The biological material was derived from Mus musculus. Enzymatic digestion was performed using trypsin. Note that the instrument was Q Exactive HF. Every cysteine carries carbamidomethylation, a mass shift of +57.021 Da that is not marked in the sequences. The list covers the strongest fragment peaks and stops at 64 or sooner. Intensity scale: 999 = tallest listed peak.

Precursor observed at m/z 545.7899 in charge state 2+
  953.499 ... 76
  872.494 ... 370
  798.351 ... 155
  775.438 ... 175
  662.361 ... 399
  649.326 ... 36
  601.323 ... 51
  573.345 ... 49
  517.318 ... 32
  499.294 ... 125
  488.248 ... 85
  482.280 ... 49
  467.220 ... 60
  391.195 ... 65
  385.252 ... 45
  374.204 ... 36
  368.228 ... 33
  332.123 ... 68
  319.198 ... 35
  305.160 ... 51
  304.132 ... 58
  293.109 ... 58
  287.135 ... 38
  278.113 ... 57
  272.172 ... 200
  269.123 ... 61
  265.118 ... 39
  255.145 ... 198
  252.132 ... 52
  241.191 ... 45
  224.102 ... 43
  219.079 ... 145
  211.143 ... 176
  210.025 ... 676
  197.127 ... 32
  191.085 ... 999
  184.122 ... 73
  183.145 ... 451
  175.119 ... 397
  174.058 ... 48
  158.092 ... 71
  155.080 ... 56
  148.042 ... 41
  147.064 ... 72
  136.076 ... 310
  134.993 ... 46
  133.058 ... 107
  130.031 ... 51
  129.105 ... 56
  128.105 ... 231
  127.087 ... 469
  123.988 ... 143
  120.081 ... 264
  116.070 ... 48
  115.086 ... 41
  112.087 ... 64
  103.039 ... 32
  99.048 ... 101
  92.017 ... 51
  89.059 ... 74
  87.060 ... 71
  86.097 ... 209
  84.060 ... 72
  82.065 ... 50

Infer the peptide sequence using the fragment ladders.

For precursor m/z 545.7899 and charge 2+: neutral mass 1089.565 Da.

y series, read from the C-terminus, beginning at water plus a proton (19.018):
y1 175.119: +156.101 = R
y2 272.172: +97.053 = P
y3 385.252: +113.080 = L/I
y4 499.294: +114.042 = N
y5 662.361: +163.067 = Y
y6 775.438: +113.077 = L/I
y7 872.494: +97.056 = P
Step from the last y ion to MH+: 218.08 = a gap that may be A + M(+15.99), or M + S (this step gives no order)

That gives {218.08}PLYNLPR; these steps do not settle the rest. Read L as L or I.

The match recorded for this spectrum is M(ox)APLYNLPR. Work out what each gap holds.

218.08: M(ox)A, 218.073 by calculation
The peptide's calculated mass is 1089.564 Da.

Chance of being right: 99%
Peak identities:
a2	191.085
y5	662.361
y1	175.119
y7	872.494
immonium Y	136.076
immonium L/I	86.097
y2	272.172
y2-NH3	255.145
internal PL	211.143
y6	775.438
b2	219.079
y4	499.294
internal PLYN	488.248
y1-NH3	158.092
internal LYN	391.195
immonium R-NH3	112.087
internal YN	278.113
b2-CH4SO	155.080
b3-CH4SO	252.132
y4-NH3	482.280
y3	385.252
internal PLY	374.204
y3-NH3	368.228